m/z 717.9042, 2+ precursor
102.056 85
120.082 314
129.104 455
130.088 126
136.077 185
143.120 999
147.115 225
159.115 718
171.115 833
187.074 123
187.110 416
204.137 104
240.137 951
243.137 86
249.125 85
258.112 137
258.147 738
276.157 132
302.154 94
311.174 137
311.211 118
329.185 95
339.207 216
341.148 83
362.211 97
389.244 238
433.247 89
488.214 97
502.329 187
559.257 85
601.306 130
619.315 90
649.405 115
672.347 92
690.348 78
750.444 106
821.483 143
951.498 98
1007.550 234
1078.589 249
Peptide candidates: {"VASM[+15.9949]TKPTTIIEK": "very high"}
Mods: oxidation on M4 | Molecular formula: C62H111N15O21S | Precursor mass error: +9.7 ppm | Cleavages seen: 6 of 12 | Precursor neutral mass: 1433.794 Da
Peaks accounted for:
102.056 85 immonium E
120.082 314 unassigned
129.104 455 y(1)-H2O
130.088 126 y(1)-NH3
136.077 185 unassigned
143.120 999 a(2)
147.115 225 y(1)
159.115 718 unassigned
171.115 833 b(2)
187.074 123 unassigned
187.110 416 unassigned
204.137 104 unassigned
240.137 951 b(3)-H2O
243.137 86 int(IE)
249.125 85 unassigned
258.112 137 unassigned
258.147 738 b(3)
276.157 132 y(2)
302.154 94 unassigned
311.174 137 unassigned
311.211 118 unassigned
329.185 95 unassigned
339.207 216 unassigned
341.148 83 unassigned
362.211 97 unassigned
389.244 238 y(3)
433.247 89 unassigned
488.214 97 unassigned
502.329 187 y(4)
559.257 85 unassigned
601.306 130 unassigned
619.315 90 unassigned
649.405 115 unassigned
672.347 92 unassigned
690.348 78 unassigned
750.444 106 unassigned
821.483 143 unassigned
951.498 98 unassigned
1007.550 234 unassigned
1078.589 249 unassigned

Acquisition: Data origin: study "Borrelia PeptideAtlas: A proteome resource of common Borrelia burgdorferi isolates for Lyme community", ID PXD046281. The sample was taken from Borreliella burgdorferi. Sample conditions: strain: B31; time: stationary phase; method: Q Exactive.